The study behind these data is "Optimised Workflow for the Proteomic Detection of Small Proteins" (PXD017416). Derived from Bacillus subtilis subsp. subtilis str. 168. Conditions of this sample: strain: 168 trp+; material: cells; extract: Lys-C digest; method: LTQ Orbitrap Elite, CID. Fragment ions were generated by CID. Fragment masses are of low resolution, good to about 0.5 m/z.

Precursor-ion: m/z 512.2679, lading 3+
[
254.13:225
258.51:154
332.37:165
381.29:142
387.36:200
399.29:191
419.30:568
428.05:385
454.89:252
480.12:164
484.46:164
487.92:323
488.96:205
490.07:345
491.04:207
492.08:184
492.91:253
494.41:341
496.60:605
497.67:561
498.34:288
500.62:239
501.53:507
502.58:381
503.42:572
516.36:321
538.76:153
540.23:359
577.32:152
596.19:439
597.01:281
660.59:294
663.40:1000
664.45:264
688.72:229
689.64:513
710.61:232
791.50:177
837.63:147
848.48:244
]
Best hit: (carb)-RKPDFGQFPRFP (prob. 70%); alternatively RK(carb)PDFGQFPRFP (prob. 15%)
From protein: 1,4-dihydroxy-2-naphthoyl-CoA synthase (menB, P23966)
Precursor neutral mass: 1533.782 Da
Annotation (top candidate): 419.30 y3; 516.36 y4; 663.40 y5; 332.37 y5²⁺; 791.50 y6; 848.48 y7; 540.23 b4; 710.61 b11²⁺; 498.34 y8²⁺ or y4-H2O; 664.45 y5 M+1